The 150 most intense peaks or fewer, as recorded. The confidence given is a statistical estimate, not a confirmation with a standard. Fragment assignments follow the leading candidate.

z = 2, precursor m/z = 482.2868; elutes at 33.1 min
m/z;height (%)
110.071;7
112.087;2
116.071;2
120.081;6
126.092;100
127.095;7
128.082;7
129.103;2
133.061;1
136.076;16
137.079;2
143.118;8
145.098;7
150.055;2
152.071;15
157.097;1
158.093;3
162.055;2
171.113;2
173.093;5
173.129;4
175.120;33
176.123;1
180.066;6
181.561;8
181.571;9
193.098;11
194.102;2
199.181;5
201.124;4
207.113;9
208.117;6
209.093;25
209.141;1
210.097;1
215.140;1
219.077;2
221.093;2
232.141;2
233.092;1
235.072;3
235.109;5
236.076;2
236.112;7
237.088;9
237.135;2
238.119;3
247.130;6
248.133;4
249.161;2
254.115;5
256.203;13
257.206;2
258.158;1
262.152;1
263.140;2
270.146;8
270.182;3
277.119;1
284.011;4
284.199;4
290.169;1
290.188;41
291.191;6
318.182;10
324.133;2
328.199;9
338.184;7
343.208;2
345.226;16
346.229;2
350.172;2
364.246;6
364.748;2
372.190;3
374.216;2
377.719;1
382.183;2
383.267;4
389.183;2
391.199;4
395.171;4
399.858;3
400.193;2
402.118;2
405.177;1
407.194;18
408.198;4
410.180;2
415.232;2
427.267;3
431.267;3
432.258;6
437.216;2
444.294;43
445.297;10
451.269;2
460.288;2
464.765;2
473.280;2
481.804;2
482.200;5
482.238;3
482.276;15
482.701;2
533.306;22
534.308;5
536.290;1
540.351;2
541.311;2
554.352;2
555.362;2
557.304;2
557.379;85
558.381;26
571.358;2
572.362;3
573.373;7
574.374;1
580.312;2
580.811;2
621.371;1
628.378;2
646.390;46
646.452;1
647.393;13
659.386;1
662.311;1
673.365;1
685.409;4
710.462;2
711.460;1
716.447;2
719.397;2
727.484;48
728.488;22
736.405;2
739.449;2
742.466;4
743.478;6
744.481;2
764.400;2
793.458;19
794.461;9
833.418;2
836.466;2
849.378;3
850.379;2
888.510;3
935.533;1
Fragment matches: 175.120 y1+ +R, 345.226 y2+ +K[+42.0106], 432.258 y3+ +S, 533.306 y4+ +T, 646.390 y5+ +L, 793.458 y6+ +F, 318.182 b2+ +K[+42.0106]F, 431.267 b3+ +L, 158.093 y1-NH3+, 328.199 y2-NH3+, 415.232 y3-NH3+, 628.378 y5-H2O+, 143.118 a1+, 290.188 a2+, 473.280 prec-H2O++, 112.087 immonium R-NH3, 120.081 immonium F, 126.092 immonium K(ac)-NH3, 127.095 immonium K(ac)-NH3 iso1, 176.123 y1+ iso1, 291.191 a2+ iso1, 346.229 y2+ iso1, 534.308 y4+ iso1, 647.393 y5+ iso1, 794.461 y6+ iso1
Ranking:
1) K[+42.0106]FLTSK[+42.0106]R - 0.90
Modifications: acetylation on K1 and acetylation on K6; Formula: C44H74N12O12; Theoretical neutral mass: 962.5549 Da; Precursor mass error: +4.3 ppm; Share of listed intensity explained: 35%; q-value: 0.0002; Protein's organism: Saccharomyces cerevisiae; Order not fixed by the main ion series: none

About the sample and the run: Organism: Saccharomyces cerevisiae. Sample conditions: material: cells; medium: medium lacking leucine and uracil. Protease for the digest: trypsin. Note that the data were acquired on Orbitrap Eclipse with HCD fragmentation.